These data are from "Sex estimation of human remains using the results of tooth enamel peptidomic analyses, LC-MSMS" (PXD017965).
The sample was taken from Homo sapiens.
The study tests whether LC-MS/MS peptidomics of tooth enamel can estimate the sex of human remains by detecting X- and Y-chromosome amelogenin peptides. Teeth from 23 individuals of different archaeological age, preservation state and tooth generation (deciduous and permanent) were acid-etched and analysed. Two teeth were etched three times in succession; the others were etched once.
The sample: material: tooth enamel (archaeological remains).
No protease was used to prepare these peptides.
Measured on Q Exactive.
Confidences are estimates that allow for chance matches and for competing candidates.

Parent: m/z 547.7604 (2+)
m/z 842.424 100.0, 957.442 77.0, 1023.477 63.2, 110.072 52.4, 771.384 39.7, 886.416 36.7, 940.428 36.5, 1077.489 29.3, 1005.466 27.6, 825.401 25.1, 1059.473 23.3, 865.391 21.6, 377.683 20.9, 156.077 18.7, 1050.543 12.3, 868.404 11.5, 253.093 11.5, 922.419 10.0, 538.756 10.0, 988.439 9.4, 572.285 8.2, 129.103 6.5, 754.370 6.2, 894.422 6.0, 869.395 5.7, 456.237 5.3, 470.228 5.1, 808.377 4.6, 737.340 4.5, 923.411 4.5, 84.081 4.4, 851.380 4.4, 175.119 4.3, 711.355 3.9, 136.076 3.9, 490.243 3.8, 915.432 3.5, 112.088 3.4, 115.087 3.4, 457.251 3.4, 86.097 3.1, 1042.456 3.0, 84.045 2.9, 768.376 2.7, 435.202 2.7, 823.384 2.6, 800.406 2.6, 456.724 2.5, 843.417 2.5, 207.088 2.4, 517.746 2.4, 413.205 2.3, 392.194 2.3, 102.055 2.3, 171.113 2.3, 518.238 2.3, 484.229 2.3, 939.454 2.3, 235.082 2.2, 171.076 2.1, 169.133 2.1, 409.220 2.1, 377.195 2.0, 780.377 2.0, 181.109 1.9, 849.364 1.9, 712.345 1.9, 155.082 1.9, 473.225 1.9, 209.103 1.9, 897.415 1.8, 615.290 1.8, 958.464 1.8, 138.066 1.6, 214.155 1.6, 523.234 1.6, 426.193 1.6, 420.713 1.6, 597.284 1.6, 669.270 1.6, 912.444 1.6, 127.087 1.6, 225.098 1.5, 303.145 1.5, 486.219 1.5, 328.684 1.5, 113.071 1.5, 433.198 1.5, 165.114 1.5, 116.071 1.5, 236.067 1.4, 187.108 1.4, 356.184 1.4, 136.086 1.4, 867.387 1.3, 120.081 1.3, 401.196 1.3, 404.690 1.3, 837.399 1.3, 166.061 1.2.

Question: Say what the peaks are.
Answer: 409.220 y3 | 572.285 y4 | 842.424 y7 | 957.442 y8 | 253.093 b2 | 523.234 b5 | 849.364 b7 | 1005.466 b8 | 392.194 y3-NH3 | 711.355 y5-NH3 | 356.184 y5-NH3 2+ | 768.376 y6-NH3 | 825.401 y7-NH3 | 413.205 y7-NH3 2+ | 939.454 y8-H2O | 940.428 y8-NH3 | 470.228 y8-H2O 2+ | 235.082 b2-H2O | 669.270 b6-NH3 | 988.439 b8-NH3 | 225.098 a2 | 538.756 p-H2O 2+ | 377.195 GRY internal | 110.072 immonium H | 112.088 immonium R-NH3 | 136.076 immonium Y

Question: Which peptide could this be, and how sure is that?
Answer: HDGGRYYRA
Chance of being right: 99%

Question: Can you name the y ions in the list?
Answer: y3, y4, y7 and y8.

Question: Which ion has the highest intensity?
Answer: It is y7 at m/z 842.424: the last 7 residues (GGRYYRA), charge 1+.

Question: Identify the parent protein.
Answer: Collagen alpha-1(I) chain (COL1A1, P02452), residues 1210 to 1218.

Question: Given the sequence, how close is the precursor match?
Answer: The error is +0.8 ppm, given a calculated m/z of 547.7599.